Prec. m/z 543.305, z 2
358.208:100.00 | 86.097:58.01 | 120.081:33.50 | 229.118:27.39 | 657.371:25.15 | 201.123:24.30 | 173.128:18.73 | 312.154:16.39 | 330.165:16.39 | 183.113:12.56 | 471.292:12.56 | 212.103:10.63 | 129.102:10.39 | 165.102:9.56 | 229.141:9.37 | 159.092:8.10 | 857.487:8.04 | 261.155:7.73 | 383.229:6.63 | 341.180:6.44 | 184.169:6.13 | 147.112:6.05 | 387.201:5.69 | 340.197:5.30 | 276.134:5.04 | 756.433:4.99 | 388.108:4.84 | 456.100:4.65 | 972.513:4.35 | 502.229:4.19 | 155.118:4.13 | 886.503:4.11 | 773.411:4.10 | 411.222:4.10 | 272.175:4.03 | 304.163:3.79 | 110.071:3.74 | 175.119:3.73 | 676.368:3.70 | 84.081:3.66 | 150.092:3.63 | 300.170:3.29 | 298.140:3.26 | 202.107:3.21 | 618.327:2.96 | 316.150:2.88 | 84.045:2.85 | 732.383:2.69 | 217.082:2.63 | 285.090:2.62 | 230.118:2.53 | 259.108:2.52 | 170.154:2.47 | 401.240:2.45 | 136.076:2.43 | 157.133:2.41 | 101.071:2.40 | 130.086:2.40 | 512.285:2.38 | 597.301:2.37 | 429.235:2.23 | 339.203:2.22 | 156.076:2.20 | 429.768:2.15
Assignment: LDTVWIPNK [very high]
Elemental formula: C51H80N12O14; Calculated monoisotopic mass: 1084.5917 Da; Bond coverage: 8 of 8; Species: Mus musculus; Neutral mass: 1084.595 Da
Fragment ions:
y_1: 147.112
y_2: 261.155
y_3: 358.208
y_4: 471.292
y_5: 657.371
y_6: 756.433
y_7: 857.487
y_8: 972.513
b_2: 229.118
b_3: 330.165
b_4: 429.235
y_1-H2O: 129.102
y_1-NH3: 130.086
y_3-H2O: 340.197
y_3-NH3: 341.180
b_3-H2O: 312.154
b_4-H2O: 411.222
b_5-H2O: 597.301
a_2: 201.123
a_4: 401.240
internal-PN: 212.103
internal-DT: 217.082
internal-WI-CO: 272.175
internal-DTV-H2O: 298.140
internal-WI: 300.170
internal-DTV: 316.150
internal-TVW: 387.201
internal-DTVW: 502.229
K-NH3 immonium: 84.081
L/I immonium: 86.097
W immonium: 159.092

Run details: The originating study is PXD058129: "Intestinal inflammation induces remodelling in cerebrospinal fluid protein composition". Species: Mus musculus. Conditions of this sample: material: cerebrospinal fluid; extract: ENRICH-iST bead enrichment. Proteins were subjected to digestion with trypsin. The experiment used Q Exactive as its mass spectrometer.